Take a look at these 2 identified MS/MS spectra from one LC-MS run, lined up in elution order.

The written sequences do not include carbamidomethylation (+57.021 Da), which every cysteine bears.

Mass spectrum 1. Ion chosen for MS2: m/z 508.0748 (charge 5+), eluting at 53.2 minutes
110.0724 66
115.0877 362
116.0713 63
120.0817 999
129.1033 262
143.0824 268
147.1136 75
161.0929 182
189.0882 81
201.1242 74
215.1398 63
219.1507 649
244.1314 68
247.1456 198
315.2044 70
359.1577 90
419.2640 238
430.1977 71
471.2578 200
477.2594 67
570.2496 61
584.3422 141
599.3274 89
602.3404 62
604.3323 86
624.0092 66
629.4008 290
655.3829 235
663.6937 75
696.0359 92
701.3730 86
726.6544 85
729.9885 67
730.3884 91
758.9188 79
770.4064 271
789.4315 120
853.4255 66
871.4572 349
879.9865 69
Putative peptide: FVTSNTQELGKDKWLCPLSGKK
ID confidence: probable, 90%
What each peak is: 147.11: y1, 419.26: y4, 629.40: y6, 315.20: y6++, 789.43: y7, 758.92: y13++, 879.99: y15++, 701.37: y18+++, 730.39: y19+++, 247.15: b2, 129.10: y1-H2O, 219.15: a2, 161.09: int(TS-CO), 189.09: int(TS), 201.12: int(VT), 244.13: int(KD), 359.16: int(TQE), 120.08: immonium F

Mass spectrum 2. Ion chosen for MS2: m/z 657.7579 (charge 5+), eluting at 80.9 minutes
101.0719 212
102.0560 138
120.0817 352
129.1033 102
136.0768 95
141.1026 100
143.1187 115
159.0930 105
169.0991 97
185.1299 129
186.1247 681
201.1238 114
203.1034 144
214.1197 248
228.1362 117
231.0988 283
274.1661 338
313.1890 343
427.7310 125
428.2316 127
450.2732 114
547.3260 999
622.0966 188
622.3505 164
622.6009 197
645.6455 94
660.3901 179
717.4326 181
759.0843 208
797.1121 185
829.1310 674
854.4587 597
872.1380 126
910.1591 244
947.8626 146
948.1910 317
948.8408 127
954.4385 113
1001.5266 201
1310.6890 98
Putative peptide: NVTELNEPLSNEERNLLSVAYKNVVGARR
ID confidence: probable, 90%
What each peak is: 450.27: y8++, 660.39: y12++, 759.08: y20+++, 829.13: y22+++, 872.14: y23+++, 910.16: y24+++, 947.86: y25+++, 214.12: b2, 186.12: a2, 228.14: int(VGA), 313.19: int(NVV), 102.06: immonium E, 136.08: immonium Y, 948.19: y25+++ isotope

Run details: The sample analysed here came from Homo sapiens. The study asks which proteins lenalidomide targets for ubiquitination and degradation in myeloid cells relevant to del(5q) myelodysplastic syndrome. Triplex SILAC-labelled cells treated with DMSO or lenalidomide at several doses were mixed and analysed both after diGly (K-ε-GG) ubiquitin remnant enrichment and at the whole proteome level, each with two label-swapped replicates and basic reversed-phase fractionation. The sample: extract: whole proteome; method: triplex SILAC (light/medium/heavy), basic reversed-phase fractionation, Q Exactive; silac mix: light DMSO, medium lenalidomide 1 uM, heavy lenalidomide 10 uM; fraction: 22. The digestion used trypsin. These are HCD spectra.